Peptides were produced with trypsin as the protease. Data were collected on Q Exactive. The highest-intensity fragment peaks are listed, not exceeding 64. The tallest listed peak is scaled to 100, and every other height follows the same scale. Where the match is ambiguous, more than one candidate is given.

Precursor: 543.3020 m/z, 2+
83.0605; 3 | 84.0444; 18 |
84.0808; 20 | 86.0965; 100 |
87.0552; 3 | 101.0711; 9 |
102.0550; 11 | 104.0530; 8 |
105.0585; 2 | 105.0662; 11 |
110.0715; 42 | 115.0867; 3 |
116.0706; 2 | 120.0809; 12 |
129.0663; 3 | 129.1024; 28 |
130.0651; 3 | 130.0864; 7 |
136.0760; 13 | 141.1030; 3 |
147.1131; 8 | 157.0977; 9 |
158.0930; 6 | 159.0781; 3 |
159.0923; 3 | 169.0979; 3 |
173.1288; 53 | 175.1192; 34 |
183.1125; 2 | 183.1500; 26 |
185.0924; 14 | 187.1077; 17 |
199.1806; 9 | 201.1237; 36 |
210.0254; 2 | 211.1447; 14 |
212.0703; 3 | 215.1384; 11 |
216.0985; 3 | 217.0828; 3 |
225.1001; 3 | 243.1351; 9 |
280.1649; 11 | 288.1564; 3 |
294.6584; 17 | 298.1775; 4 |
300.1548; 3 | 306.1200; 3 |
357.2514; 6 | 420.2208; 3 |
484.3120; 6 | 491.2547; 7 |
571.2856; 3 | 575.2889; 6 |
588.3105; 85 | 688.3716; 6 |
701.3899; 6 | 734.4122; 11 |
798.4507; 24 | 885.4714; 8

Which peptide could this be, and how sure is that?
- SLSPLPASASR (99%)

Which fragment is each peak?
86.10 imm L/I; 588.31 y6; 173.13 a2; 201.12 b2; 175.12 y1; 183.15 int. PL-CO; 798.45 y8; 294.66 y6++; 211.14 int. PL; 185.09 int. SP; 280.16 int. LSP-H2O; 157.10 int. SP-CO; 885.47 y9; 491.25 y5; 701.39 y7; 158.09 y1-NH3; 298.18 int. LSP; 420.22 y4; 288.16 b3; 141.10 int. PA-CO; 571.29 y6-NH3; 169.10 int. PA; 159.08 int. AS; 183.11 b2-H2O

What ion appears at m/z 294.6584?
m/z 294.6584 is assigned as y6++, that is, the last 6 residues (PASASR), charge 2+.